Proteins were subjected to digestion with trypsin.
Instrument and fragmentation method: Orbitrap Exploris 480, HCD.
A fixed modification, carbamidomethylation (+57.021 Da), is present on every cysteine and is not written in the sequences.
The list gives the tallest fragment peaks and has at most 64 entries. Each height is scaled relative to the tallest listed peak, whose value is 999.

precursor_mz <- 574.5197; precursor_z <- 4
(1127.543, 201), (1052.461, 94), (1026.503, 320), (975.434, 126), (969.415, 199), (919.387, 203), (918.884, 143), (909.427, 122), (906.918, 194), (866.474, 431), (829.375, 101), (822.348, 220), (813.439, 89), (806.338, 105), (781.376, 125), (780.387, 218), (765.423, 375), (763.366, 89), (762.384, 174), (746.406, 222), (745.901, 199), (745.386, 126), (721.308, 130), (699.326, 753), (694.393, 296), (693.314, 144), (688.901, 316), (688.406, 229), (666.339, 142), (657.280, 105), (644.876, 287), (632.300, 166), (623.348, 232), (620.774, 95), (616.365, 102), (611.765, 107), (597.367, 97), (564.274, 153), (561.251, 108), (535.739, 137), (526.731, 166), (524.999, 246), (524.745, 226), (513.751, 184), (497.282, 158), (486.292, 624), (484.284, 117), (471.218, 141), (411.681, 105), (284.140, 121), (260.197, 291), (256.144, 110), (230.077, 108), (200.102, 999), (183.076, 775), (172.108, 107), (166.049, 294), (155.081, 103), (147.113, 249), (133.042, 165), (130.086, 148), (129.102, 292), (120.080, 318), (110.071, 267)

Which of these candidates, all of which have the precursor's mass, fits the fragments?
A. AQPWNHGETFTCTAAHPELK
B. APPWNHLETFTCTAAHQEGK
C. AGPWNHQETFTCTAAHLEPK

The answer is AQPWNHGETFTCTAAHPELK, option A. Totals of matched b and y ions: 15 for A, 2 for B and 10 for C.

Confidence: near certain
Identified fragments: b2 = 200.102, b2-17 = 183.076, y18^3 = 699.326, y4 = 486.292, y8 = 866.474, y7 = 765.423, y9 = 1026.503, imm F = 120.080, y6 = 694.393, y1-18 = 129.102, y2 = 260.197, imm H = 110.071, y1 = 147.113, y18^4 13C = 524.999, y5 = 623.348, y18^4 = 524.745, y10 = 1127.543, y16^2 = 906.918, y9^2 = 513.751, imm C(cam) = 133.042, y10^2 = 564.274, y1-17 = 130.086, int. PWNHGE = 721.308, y14^2 = 781.376, int. PW = 284.140, int. PW-28 = 256.144, a2 = 172.108